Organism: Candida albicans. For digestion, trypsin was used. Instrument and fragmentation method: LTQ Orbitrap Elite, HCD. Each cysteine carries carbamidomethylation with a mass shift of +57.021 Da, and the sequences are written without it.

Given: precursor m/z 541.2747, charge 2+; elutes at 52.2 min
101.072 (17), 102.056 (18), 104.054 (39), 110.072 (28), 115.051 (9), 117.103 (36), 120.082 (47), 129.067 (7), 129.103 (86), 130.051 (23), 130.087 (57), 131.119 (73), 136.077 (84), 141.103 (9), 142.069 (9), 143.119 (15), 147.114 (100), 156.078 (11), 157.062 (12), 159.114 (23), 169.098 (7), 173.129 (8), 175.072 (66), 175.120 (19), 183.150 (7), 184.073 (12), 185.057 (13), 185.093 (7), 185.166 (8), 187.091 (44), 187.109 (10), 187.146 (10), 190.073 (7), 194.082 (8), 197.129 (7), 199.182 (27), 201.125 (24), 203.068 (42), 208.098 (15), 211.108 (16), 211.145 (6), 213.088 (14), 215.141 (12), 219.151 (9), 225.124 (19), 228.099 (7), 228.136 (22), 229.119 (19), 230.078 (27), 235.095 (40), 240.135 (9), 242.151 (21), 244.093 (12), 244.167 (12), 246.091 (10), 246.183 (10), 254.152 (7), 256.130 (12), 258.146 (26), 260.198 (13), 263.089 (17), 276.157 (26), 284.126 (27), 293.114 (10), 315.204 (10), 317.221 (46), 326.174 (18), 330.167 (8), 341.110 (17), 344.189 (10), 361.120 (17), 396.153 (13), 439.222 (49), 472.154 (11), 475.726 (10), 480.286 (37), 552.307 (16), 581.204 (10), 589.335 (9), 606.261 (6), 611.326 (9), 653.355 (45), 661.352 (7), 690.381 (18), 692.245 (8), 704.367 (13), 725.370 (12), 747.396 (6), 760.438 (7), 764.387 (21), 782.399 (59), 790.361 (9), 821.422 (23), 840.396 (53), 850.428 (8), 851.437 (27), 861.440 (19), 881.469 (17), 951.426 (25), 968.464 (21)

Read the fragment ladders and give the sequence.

Precursor m/z 541.2747 at 2+ works out to 1080.535 Da neutral mass.

y series read C-terminus first; origin at water plus a proton (19.018):
y1 147.114: +128.096 = K
y2 260.198: +113.084 = L/I
y3 317.221: +57.023 = G
y4 480.286: +163.065 = Y
y5 611.326: +131.040 = M
y6 725.370: +114.044 = N
y7 840.396: +115.026 = D
y8 968.464: +128.068 = Q
From the last y ion up to MH+: 113.08 = L/I

The peptide matched here is LQDNMYGIK; its mass is calculated as 1080.527 Da. The steps do not tell L from I, so the letters chosen there are not shown by the ladders.

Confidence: secure, 99%
Annotated peaks: y1 = 147.11 | y2 = 260.20 | y3 = 317.22 | y4 = 480.29 | y5 = 611.33 | y6 = 725.37 | y7 = 840.40 | y8 = 968.46 | b2 = 242.15 | y1-H2O = 129.10 | y1-NH3 = 130.09 | y8-NH3 = 951.43 | y8-H2O++ = 475.73 | b2-NH3 = 225.12 | DNM internal = 361.12 | Imm-Q = 101.07 | Imm-M = 104.05 | Imm-Y = 136.08